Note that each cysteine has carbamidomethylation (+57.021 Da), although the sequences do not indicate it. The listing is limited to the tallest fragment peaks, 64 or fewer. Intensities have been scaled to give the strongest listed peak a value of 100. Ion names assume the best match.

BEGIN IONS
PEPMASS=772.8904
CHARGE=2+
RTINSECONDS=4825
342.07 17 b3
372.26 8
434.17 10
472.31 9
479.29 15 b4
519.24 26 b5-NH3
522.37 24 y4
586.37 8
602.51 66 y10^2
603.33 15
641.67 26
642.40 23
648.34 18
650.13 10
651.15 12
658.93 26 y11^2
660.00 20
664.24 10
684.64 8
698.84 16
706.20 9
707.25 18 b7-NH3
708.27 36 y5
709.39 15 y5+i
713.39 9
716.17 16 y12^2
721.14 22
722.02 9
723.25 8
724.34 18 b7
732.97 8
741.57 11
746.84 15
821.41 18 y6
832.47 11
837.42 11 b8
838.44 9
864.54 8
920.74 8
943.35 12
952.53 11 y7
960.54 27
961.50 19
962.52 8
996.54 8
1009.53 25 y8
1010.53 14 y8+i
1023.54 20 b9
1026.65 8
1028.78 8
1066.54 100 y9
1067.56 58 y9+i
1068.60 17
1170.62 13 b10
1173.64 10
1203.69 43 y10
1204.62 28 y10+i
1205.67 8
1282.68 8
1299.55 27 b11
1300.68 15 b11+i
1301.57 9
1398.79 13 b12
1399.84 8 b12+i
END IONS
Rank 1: NNLHGGMLWFEVK
Estimated confidence: 0.99
Lower-ranked matches: nothing close
Modifications: none | Formula: C71H105N19O18S | Calculated monoisotopic mass: 1543.7606 Da | Matched intensity: 60% | Precursor neutral mass: 1543.766 Da

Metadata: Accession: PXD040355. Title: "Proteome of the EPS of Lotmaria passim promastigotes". Experimental condition: organism: Lotmaria passim; material: extracellular polymeric substances with extracellular vesicles from promastigotes; time: late-log phase; extract: 100,000 x g ultracentrifugation pellet, in-gel trypsin digest. Protein cleavage by trypsin. The mass spectrometer used was LTQ Orbitrap Velos, with CID as the fragmentation method. MS2 resolution: low (0.5 m/z tolerance).